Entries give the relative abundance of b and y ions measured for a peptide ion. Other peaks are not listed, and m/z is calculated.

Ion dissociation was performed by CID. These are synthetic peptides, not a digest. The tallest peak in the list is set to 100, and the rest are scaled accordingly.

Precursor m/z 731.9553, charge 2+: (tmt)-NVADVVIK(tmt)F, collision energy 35
344.213 23 b1
443.282 22 b2
514.319 13 b3
523.344 32 y2
629.346 99 b4
636.428 26 y3
649.416 100 b8 2+
735.497 5 y4
827.482 29 b6
834.565 62 y5
940.567 19 b7
949.592 18 y6
1020.629 36 y7
1119.698 12 y8

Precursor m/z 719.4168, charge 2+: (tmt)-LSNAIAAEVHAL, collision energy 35
340.198 11 y3
343.254 2 b1
439.266 5 y4
544.329 2 b3
568.309 1 y5
615.366 8 b4
618.351 100 b10 2+
639.346 7 y6
653.869 64 b11 2+
710.383 10 y7
728.450 12 b5
799.488 13 b6
870.525 9 b7
999.567 35 b8
1095.579 2 y11
1098.636 61 b9

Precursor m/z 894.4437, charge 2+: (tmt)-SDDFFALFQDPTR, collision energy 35
317.202 2 b1
373.219 55 y3
432.229 19 b2
488.246 2 y4
547.256 49 b3
547.785 4 y9 2+
616.305 4 y5
621.319 2 y10 2+
694.325 12 b4
736.346 6 y12 2+
763.373 20 y6
841.393 18 b5
876.457 17 y7
912.430 22 b6
947.495 11 y8
1025.514 28 b7
1094.563 11 y9
1172.583 11 b8
1241.631 64 y10
1300.641 8 b9
1356.658 20 y11
1415.668 100 b10
1471.685 4 y12
1613.769 3 b12

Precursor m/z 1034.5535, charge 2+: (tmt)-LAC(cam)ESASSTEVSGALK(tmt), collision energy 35
343.254 19 b1
376.276 49 y1
414.291 26 b2
489.360 38 y2
560.397 17 y3
574.322 20 b3
617.418 36 y4
703.365 67 b4
704.450 97 y5
790.397 41 b5
803.519 73 y6
827.911 2 y14 2+
861.434 57 b6
863.430 6 y15 2+
932.561 34 y7
948.466 56 b7
1120.641 53 y9
1136.546 16 b9
1207.673 70 y10
1265.588 82 b10
1278.710 41 y11
1364.656 76 b11
1365.742 100 y12
1451.689 26 b12
1494.785 26 y13
1508.710 14 b13
1579.747 45 b14
1654.816 29 y14
1692.831 50 b15
1725.853 36 y15

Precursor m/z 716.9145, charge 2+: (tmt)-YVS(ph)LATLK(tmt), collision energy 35
331.226 2 y4 2+
376.276 24 y1
393.234 13 b1
471.267 4 y6 2+
489.360 15 y2
492.302 13 b2
590.407 19 y3
659.300 100 b3
661.445 24 y4
772.384 1 b4
774.529 31 y5
843.422 22 b5
941.527 7 y6
944.469 1 b6
1040.595 6 y7
1057.553 3 b7

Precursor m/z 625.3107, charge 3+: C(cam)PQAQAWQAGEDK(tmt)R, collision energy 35
258.091 5 b2
266.692 24 y2 2+
324.206 5 y3 2+
386.149 10 b3
388.727 3 y4 2+
417.238 11 y5 2+
452.756 11 y6 2+
457.186 10 b4
516.785 26 y7 2+
532.377 19 y2
585.245 12 b5
609.825 73 y8 2+
645.344 71 y9 2+
647.404 3 y3
656.282 4 b6
709.373 83 y10 2+
744.891 100 y11 2+
776.446 1 y4
808.921 81 y12 2+
833.468 2 y5
842.361 5 b7
850.407 14 b13 2+
857.447 6 y13 2+
970.420 2 b8

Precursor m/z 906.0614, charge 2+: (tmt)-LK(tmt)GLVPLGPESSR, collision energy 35
343.254 4 b1
349.183 7 y3
421.722 1 y8 2+
471.256 1 y9 2+
575.278 5 y5
590.415 4 b7 2+
618.926 4 b8 2+
632.300 12 y6
700.512 18 b2
731.974 6 b10 2+
734.938 21 y12 2+
745.384 2 y7
757.534 8 b3
775.490 6 b11 2+
819.006 6 b12 2+
842.437 100 y8
870.618 38 b4
941.505 25 y9
969.686 89 b5
1054.589 5 y10
1111.611 28 y11
1179.823 12 b7
1236.844 7 b8
1462.940 12 b10
1468.869 10 y12
1549.972 1 b11
1637.004 8 b12

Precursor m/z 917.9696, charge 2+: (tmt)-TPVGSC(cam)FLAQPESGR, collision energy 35
319.172 8 y3
331.218 20 b1
527.339 7 b3
545.268 30 y5
584.361 3 b4
671.393 3 b5
673.326 8 y6
744.363 15 y7
752.864 9 y14 2+
831.423 6 b6
857.448 8 y8
978.492 7 b7
1004.516 8 y9
1091.576 13 b8
1162.613 15 b9
1164.547 9 y10
1251.579 8 y11
1290.671 37 b10
1308.600 23 y12
1407.669 4 y13
1504.721 100 y14
1516.767 7 b12
1660.820 2 b14

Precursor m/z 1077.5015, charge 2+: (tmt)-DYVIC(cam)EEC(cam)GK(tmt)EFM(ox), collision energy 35
345.197 26 b1
508.260 36 b2
508.741 6 y6 2+
607.329 63 b3
720.413 57 b4
799.422 7 y4
823.875 2 y11 2+
856.444 51 y5
880.444 18 b5
905.407 1 y12 2+
921.444 100 b11 2+
994.979 96 b12 2+
1009.486 32 b6
1016.474 16 y6
1138.529 34 b7
1145.517 14 y7
1274.559 10 y8
1298.559 12 b8
1355.581 6 b9
1434.590 30 y9
1547.674 20 y10
1646.743 6 y11
1712.839 2 b10
1809.806 11 y12
1841.881 1 b11

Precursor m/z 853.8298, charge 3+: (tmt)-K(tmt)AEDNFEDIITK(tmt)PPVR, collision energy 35
294.218 1 b1 2+
394.258 2 b3 2+
413.279 2 y5 2+
451.771 18 b4 2+
463.803 3 y6 2+
468.293 24 y4
508.792 6 b5 2+
520.345 5 y7 2+
576.887 37 y8 2+
582.327 5 b6 2+
587.428 8 b1
634.400 8 y9 2+
646.848 14 b7 2+
658.465 3 b2
698.922 3 y10 2+
704.361 100 b8 2+
760.904 32 b9 2+
772.456 4 y11 2+
787.508 12 b3
817.445 14 b10 2+
825.551 25 y5
829.477 31 y12 2+
867.969 1 b11 2+
886.991 4 y13 2+
902.535 23 b4
926.598 31 y6
951.512 2 y14 2+
987.031 5 y15 2+
1016.578 3 b5
1039.682 20 y7
1046.598 43 b12 2+
1143.651 1 b14 2+
1152.767 13 y8
1163.646 2 b6
1193.185 16 b15 2+
1267.794 7 y9
1292.689 4 b7
1396.836 2 y10
1407.716 19 b8
1520.800 2 b9
1633.884 2 b10
1657.948 5 y12

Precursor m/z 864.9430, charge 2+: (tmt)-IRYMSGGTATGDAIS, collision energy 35
343.254 1 b1
499.355 2 b2
548.295 1 b8 2+
563.267 1 y6
583.813 2 b9 2+
634.304 5 y7
662.419 6 b3
662.848 4 b11 2+
720.361 100 b12 2+
735.352 2 y8
755.880 69 b13 2+
793.459 4 b4
812.422 57 b14 2+
849.395 2 y10
937.513 2 b6
1095.582 1 b8
1166.619 3 b9
1267.667 1 b10
1439.715 1 b12
1510.752 3 b13

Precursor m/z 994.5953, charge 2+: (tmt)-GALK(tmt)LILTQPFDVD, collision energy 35
471.313 5 b3
495.209 1 y4
584.415 13 b7 2+
592.261 19 y5
634.939 10 b8 2+
698.968 52 b9 2+
720.320 2 y6
747.495 4 b10 2+
815.984 4 y12 2+
821.368 19 y7
828.571 5 b4
851.503 3 y13 2+
878.542 100 b12 2+
928.076 64 b13 2+
934.452 12 y8
941.655 13 b5
1047.536 2 y9
1054.739 17 b6
1160.620 1 y10
1167.823 15 b7
1268.871 8 b8
1396.929 19 b9
1517.878 2 y11

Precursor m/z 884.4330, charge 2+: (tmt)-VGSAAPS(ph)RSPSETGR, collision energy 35
329.239 23 b1
333.188 34 y3
367.177 7 y7 2+
386.260 13 b2
445.228 14 y8 2+
462.231 13 y4
473.292 50 b3
518.263 19 b8 2+
528.727 34 y9 2+
544.329 74 b4
549.263 14 y5
561.779 17 b9 2+
577.253 13 y10 2+
610.305 16 b10 2+
612.772 48 y11 2+
615.366 86 b5
646.315 66 y6
648.291 19 y12 2+
691.807 33 y13 2+
712.419 75 b6
718.343 25 b12 2+
720.317 59 y14 2+
733.348 100 y7
768.866 99 b13 2+
797.377 69 b14 2+
889.449 12 y8
1035.519 21 b8
1056.447 25 y9
1122.551 16 b9
1153.500 52 y10
1219.603 8 b10
1224.537 18 y11
1295.574 17 y12
1306.635 2 b11
1382.606 3 y13
1435.678 19 b12
1439.627 11 y14
1536.726 1 b13
1593.747 27 b14

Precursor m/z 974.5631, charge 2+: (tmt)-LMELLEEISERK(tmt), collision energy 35
343.254 29 b1
376.276 100 y1
474.295 29 b2
495.793 19 y6 2+
532.377 26 y2
560.314 1 y7 2+
603.337 83 b3
616.856 7 y8 2+
661.419 12 y3
673.398 15 y9 2+
716.421 57 b4
737.919 39 y10 2+
748.451 26 y4
786.929 28 b11 2+
803.440 19 y11 2+
829.505 64 b5
861.536 62 y5
958.548 72 b6
990.578 47 y6
1087.591 58 b7
1119.621 46 y7
1200.675 31 b8
1232.705 46 y8
1287.707 6 b9
1345.789 32 y9
1416.749 7 b10
1474.831 40 y10
1572.850 38 b11
1605.872 33 y11